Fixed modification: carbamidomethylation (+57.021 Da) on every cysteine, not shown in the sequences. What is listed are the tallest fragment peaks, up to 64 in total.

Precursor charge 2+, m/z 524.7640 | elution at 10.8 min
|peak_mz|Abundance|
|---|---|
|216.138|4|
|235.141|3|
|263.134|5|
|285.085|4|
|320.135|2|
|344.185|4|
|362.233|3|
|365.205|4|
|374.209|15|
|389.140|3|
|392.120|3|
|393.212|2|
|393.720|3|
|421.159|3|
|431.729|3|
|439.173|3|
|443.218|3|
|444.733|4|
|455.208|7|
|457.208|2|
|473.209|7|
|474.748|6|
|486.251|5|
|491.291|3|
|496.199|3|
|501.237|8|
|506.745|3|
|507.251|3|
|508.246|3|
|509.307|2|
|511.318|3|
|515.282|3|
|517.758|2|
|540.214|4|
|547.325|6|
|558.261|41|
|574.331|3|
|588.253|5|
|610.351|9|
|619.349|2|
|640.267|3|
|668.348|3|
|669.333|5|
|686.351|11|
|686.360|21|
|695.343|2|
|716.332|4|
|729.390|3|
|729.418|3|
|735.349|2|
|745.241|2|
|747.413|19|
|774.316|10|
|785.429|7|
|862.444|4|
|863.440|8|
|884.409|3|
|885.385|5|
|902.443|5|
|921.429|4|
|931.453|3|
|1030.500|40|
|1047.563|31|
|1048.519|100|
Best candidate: WDHTFSKK
How sure: 99%
Mods: none | Formula: C49H69N13O13 | Error: -0.3 ppm | Matched intensity: 39% | Backbone bonds with an ion: 6 of 7 | Order not fixed by the main ion series: none
Annotated peaks: precursor at 1048.519, y6 at 747.413, y6²⁺ at 374.209, b6 at 774.316, y5 at 610.351, b7-NH3 at 885.385, y7 at 862.444, b4 at 540.214, y6-H2O²⁺ at 365.205, y7²⁺ at 431.729, b3 at 439.173, b7-H2O at 884.409, y6-H2O at 729.418, y4-H2O at 491.291, b3-H2O at 421.159, y3 at 362.233, y4 at 509.307

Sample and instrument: Species of origin: Flavobacterium johnsoniae. Experimental condition: medium: CYE medium. Digest: trypsin. These spectra were measured on timsTOF Pro.